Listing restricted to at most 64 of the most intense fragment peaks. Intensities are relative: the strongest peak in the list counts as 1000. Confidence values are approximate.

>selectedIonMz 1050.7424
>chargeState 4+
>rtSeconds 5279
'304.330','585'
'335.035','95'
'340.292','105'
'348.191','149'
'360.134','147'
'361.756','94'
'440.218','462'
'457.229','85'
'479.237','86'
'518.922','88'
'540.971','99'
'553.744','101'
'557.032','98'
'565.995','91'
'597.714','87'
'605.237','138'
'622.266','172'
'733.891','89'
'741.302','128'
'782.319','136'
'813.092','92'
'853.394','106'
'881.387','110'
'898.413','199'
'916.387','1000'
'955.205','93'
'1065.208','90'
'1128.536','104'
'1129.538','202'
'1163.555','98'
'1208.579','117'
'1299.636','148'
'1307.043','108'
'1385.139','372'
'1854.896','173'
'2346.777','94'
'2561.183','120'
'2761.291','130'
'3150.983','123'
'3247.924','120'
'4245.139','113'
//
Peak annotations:
916.39  y8
1128.54  y10
1385.14  y24^2+
440.22  b3
898.41  b7
782.32  b6-NH3
881.39  b7-NH3
348.19  internal YLA
360.13  internal MNN
457.23  internal RYH
Peptide: IYYMNNVYLAADPPTENSDITRYHTEVIPFSCGYDK
Reliability: weak

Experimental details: Cleaved with trypsin. Analysis was carried out on Q Exactive.